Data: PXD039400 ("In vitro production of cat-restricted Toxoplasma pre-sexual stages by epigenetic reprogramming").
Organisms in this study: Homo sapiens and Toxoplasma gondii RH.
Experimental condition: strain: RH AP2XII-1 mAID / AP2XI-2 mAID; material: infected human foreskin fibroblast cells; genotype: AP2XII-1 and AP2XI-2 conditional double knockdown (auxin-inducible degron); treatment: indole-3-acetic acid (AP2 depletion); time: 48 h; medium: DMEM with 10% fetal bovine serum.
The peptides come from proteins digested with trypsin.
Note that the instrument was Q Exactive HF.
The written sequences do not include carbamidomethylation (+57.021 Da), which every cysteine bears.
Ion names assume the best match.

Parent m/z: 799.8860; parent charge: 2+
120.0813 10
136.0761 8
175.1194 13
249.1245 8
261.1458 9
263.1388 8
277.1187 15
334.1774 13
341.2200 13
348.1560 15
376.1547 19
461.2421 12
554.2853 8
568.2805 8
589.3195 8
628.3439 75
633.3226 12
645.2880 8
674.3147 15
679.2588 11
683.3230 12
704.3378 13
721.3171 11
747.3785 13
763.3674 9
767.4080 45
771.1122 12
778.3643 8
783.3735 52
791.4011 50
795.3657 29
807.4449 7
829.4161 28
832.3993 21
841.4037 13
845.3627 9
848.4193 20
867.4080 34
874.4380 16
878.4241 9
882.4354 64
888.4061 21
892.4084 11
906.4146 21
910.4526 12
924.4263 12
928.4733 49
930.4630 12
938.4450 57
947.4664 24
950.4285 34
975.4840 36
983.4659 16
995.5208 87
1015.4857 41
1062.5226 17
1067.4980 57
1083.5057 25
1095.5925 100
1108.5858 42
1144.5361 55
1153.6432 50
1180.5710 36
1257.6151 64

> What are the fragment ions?
  938.4450 y8
  1067.4980 y9
  1180.5710 y10
  867.4080 y7
  348.1560 b3
  277.1187 b2
  704.3378 y6
  120.0813 Imm-F
  589.3195 y5
  136.0761 Imm-Y
  249.1245 a2

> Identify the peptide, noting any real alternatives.
FEAALEAYDEAIEK [99%]

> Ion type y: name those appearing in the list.
y5, y6, y7, y8, y9 and y10.

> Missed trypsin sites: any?
None present.